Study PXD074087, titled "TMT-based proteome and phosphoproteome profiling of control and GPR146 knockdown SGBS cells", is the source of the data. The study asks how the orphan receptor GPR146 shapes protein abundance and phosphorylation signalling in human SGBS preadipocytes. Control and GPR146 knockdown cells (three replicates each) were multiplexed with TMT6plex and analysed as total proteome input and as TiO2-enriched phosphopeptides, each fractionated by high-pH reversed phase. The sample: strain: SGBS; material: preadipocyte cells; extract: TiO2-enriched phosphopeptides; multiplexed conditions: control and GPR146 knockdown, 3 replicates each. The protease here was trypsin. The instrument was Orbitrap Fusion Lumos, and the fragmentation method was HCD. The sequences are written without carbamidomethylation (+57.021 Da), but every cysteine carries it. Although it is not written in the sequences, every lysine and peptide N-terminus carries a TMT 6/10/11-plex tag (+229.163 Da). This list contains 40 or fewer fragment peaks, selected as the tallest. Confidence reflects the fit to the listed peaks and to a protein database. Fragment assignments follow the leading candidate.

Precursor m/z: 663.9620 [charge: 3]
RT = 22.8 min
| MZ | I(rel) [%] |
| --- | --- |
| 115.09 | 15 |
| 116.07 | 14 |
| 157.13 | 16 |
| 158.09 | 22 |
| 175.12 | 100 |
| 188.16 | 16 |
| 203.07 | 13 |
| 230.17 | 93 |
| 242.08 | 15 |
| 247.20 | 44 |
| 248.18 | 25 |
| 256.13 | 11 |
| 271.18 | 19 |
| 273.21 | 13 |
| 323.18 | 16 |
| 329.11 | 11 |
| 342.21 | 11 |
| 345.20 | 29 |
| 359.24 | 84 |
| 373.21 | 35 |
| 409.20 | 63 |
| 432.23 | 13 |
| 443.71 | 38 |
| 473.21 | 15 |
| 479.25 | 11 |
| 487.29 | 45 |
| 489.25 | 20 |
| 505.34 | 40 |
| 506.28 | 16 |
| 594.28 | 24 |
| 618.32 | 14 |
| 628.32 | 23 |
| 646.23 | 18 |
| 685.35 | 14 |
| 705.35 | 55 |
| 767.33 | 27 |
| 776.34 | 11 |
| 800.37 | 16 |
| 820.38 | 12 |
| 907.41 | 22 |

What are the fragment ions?
y1 +R (175.12); y3 +AL (359.24); y6 +GSD (618.32); y7 +S (705.35); y8 +D (820.38); y9 +S (907.41); b1 +D (345.20); b2 +S (432.23); b3 +G (489.25); b4 2+ +R (323.18); b6 2+ +GD (409.20); y1-NH3 (158.09); y2-NH3 (271.18); y3-NH3 (342.21); b4-NH3 (628.32); b5-NH3 (685.35); b6-NH3 (800.37); b7-H3PO4 2+ (443.71); b10-H3PO4 2+ (594.28); b14-H3PO4 2+ (767.33); internal-SD (203.07); tag ion (230.17)

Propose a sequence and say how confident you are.
DSGRGDS[Phospho]VSDSGSDALR
Estimated probability: 0.99

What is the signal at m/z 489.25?
m/z 489.25 is assigned as b3, that is, the first 3 residues (DSG), charge 1+.

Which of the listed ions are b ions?
b1, b2, b3, b4 and b6.

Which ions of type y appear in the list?
y1, y3, y6, y7, y8 and y9.

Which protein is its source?
Programmed cell death protein 4 (PDCD4, Q53EL6), residues 70 to 86.